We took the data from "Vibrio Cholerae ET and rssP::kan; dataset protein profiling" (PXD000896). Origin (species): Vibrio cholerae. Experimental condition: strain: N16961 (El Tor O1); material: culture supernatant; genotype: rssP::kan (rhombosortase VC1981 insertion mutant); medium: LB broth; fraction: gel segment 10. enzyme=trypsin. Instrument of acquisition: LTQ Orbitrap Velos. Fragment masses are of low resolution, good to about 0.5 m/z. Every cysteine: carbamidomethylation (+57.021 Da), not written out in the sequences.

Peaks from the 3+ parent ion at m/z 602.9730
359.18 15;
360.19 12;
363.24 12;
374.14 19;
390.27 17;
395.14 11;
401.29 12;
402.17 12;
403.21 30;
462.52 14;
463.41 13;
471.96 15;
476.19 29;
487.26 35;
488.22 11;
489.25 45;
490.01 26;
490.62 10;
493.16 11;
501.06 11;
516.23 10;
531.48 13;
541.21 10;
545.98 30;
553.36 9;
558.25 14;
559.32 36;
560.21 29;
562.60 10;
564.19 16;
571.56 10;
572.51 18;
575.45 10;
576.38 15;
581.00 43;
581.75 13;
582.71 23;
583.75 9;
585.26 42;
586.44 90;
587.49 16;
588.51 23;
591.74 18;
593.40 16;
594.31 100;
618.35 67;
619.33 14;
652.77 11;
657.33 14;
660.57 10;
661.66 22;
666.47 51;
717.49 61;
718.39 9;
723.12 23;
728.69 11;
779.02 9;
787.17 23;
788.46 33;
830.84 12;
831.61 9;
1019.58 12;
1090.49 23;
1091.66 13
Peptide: SFQIGADNGEAVMLNIK (99%)
Chemical formula: C78H127N21O26S
Monoisotopic mass: 1805.8982 Da
Explained intensity: 39%
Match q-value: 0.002
Source protein: Flagellin C (flaC, P0C6C5)
Protein positions: 146-162
Organism: Vibrio cholerae
Interpreted peaks: b12-H2O(2+) (586.44); y5 (618.35); y6 or b14(2+) (717.49); y13(2+) (666.47); y4 (487.26); y7 (788.46); b11(2+) (545.98); b4 (476.19); y14(2+) (723.12); y15(2+) (787.17); b11 (1090.49); y3 (374.14); y5+i (619.33); b11+i (1091.66); b16(2+) (830.84); b3 (363.24); y4+i (488.22); b5-NH3 (516.23)